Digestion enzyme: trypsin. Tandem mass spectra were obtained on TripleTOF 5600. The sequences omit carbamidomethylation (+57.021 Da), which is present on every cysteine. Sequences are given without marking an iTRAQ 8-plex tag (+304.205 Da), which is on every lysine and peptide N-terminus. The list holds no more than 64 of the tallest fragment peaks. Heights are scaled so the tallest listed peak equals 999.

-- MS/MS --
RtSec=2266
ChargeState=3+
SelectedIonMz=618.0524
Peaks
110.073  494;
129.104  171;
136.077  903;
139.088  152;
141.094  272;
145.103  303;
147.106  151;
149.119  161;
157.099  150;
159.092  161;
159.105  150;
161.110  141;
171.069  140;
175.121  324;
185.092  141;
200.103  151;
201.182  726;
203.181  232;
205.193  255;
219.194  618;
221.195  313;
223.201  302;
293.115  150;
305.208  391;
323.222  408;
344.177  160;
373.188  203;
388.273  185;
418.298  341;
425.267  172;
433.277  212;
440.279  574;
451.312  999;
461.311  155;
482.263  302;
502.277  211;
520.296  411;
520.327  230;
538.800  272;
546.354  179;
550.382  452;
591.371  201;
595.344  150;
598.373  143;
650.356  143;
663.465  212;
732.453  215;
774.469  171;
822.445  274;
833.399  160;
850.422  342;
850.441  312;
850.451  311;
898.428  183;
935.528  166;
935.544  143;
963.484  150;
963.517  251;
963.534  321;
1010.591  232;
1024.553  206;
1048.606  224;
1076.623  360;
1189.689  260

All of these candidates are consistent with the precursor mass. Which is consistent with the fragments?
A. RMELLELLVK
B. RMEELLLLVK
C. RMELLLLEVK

Best fit: B

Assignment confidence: 0.99
Fragment ions: {"451.312": "y1", "461.311": "b1", "482.263": "b5++", "538.800": "b6++", "550.382": "y2", "595.344": "b7++", "663.465": "y3", "822.445": "a4", "833.399": "b4-NH3", "850.441": "b4", "935.528": "a5", "963.517": "b5", "1189.689": "b7"}